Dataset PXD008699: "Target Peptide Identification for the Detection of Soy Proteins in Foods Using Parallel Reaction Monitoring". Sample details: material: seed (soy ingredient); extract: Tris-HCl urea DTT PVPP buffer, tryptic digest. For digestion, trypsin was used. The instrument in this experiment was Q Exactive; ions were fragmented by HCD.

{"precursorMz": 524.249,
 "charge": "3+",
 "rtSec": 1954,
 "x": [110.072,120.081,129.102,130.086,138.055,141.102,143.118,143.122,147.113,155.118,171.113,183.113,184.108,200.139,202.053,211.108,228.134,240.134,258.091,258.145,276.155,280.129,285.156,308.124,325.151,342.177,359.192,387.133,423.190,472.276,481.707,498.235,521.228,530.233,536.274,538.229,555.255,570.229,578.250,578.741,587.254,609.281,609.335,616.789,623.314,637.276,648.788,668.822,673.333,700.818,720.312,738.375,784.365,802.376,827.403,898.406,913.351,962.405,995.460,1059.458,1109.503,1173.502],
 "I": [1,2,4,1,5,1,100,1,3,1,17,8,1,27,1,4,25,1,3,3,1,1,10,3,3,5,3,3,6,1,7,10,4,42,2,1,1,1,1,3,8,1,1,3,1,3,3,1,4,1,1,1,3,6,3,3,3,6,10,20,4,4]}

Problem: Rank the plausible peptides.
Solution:
- GINLNPC[+57.0215]EHIM[+15.9949]EK, probability 0.99

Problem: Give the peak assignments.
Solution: 147.113 -> y1 +K, 276.155 -> y2 +E, 423.190 -> y3 +M[+15.9949], 536.274 -> y4 +I, 673.333 -> y5 +H, 802.376 -> y6 +E, 962.405 -> y7 +C[+57.0215], 481.707 -> y7 2+, 1059.458 -> y8 +P, 530.233 -> y8 2+, 1173.502 -> y9 +N, 587.254 -> y9 2+, 700.818 -> y11 2+ +NL, 171.113 -> b2 +GI, 285.156 -> b3 +N, 609.335 -> b6 +LNP, 898.406 -> b8 +C[+57.0215]E, 129.102 -> y1-H2O, 130.086 -> y1-NH3, 258.145 -> y2-H2O, 359.192 -> y3-CH4SO, 472.276 -> y4-CH4SO, 738.375 -> y6-CH4SO, 784.365 -> y6-H2O, 995.460 -> y8-CH4SO, 498.235 -> y8-CH4SO 2+, 521.228 -> y8-H2O 2+, 1109.503 -> y9-CH4SO, 555.255 -> y9-CH4SO 2+, 578.250 -> y9-H2O 2+, 578.741 -> y9-NH3 2+, 668.822 -> y11-CH4SO 2+, 143.118 -> a2, 200.139 -> IN-CO internal, 228.134 -> IN internal, 258.091 -> PC[+57.0215] internal, 342.177 -> NLN internal, 387.133 -> PC[+57.0215]E internal, 637.276 -> PC[+57.0215]EHI internal, 110.072 -> H immonium

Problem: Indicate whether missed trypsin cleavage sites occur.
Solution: None present.

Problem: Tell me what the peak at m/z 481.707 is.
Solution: Assignment for m/z 481.707: y7 2+, i.e. the last 7 residues (CEHIMEK), charge 2+.

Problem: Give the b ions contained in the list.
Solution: b2, b3, b6 and b8.

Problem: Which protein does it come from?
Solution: Napin-type 2S albumin 1 (LOC547892, Q9ZNZ4), residues 37 to 49 (shared; other genes: 1).